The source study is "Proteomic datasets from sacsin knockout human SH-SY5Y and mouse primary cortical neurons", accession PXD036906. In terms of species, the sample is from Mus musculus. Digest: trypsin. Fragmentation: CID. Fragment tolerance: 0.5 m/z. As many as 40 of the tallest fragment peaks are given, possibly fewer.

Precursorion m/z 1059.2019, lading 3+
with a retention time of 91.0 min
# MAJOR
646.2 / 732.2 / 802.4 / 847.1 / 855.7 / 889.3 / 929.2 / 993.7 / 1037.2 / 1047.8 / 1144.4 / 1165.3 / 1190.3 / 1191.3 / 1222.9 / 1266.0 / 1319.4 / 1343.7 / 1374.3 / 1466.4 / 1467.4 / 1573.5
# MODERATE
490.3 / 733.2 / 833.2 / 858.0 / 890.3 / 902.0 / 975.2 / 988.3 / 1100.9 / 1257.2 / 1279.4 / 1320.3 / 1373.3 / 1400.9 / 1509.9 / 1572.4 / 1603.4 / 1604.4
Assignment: (tmt)-SLTDQDVNSLAAQHFESQQDLENK(tmt) (prob. 99%)
Calculated mass: 3174.5835 Da
Matched intensity: 89%
Cleavages seen: 14 of 23
Protein match: FERRY endosomal RAB5 effector complex subunit 3 (Ferry3, Q91YN0)
Residues: 184-207
Species: Mus musculus
Fragment annotation:
- 1222.9: b20++
- 993.7: y15++ or b16++
- 929.2: b15++
- 802.4: y11++
- 855.7: b14++
- 889.3: b6
- 732.2: y4
- 646.2: b4
- 1190.3: y8
- 1467.4: y10 isotope
- 1165.3: b19++
- 1191.3: y8 isotope
- 1466.4: y10
- 1266.0: y20++
- 1144.4: y18++
- 847.1: y5
- 1343.7: b22++
- 1037.2: y16++ or b17++
- 1573.5: b13 isotope
- 1319.4: y9
- 902.0: y13++
- 1320.3: y9 isotope
- 1279.4: b21++
- 1572.4: b13
- 988.3: b7
- 733.2: y4 isotope
- 1603.4: y11
- 1373.3: b11 or y22++
- 975.2: y6
- 890.3: b6 isotope
- 1400.9: b23++
- 1604.4: y11 isotope
- 490.3: y2
- 1100.9: b18++